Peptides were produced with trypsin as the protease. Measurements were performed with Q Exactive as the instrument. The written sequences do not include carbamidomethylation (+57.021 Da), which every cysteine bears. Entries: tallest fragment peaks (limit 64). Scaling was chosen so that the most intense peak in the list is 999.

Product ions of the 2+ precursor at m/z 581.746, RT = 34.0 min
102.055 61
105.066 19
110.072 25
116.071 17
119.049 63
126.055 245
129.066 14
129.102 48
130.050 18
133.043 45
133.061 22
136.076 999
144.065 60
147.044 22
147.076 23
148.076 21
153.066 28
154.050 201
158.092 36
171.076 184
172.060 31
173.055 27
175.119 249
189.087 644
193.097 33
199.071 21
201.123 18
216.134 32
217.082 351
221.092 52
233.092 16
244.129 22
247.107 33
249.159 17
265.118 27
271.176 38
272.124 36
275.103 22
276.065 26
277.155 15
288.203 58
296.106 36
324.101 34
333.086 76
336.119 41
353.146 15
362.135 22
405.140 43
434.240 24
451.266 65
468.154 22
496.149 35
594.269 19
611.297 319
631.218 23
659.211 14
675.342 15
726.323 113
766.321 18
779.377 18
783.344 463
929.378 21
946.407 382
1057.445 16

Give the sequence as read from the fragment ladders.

The precursor ion at m/z 581.746 carries charge 2+, so its neutral mass is 1161.477 Da.

y series read C-terminus first; origin at water plus a proton (19.018):
y1 175.119: +156.101 = R
y2 288.203: +113.084 = L/I
y3 451.266: +163.063 = Y
y4 611.297: +160.031 = C(+57.02)
y5 726.323: +115.026 = D
y6 783.344: +57.021 = G
y7 946.407: +163.063 = Y
Last y -> MH+ (whole peptide): 216.08 = a gap that may be D + T, or E + S (this step gives no order)

Result: [216.08]YGDCYLR, incomplete where a mass is shown. Any L could be I.

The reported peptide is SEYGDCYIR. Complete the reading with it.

- SE: calculated 216.075, observed 216.08
The whole peptide comes to 1161.476 Da, against 1161.477 measured.

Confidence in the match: 99%
Assigned peaks: 102.06 is E immonium, 133.04 is C(cam) immonium, 136.08 is Y immonium, 158.09 is y1-NH3, 173.06 is int. GD, 175.12 is y1, 189.09 is a2, 193.10 is int. YG-CO, 199.07 is b2-H2O, 217.08 is b2, 221.09 is int. YG, 249.16 is int. YI-CO, 271.18 is y2-NH3, 276.07 is int. DC, 277.16 is int. YI, 288.20 is y2, 296.11 is int. CY-CO, 324.10 is int. CY, 333.09 is int. GDC, 336.12 is int. YGD, 362.14 is b3-H2O, 434.24 is y3-NH3, 451.27 is y3, 496.15 is int. YGDC, 594.27 is y4-NH3, 611.30 is y4, 726.32 is y5, 766.32 is y6-NH3, 783.34 is y6, 929.38 is y7-NH3, 946.41 is y7, 1057.45 is y8-H2O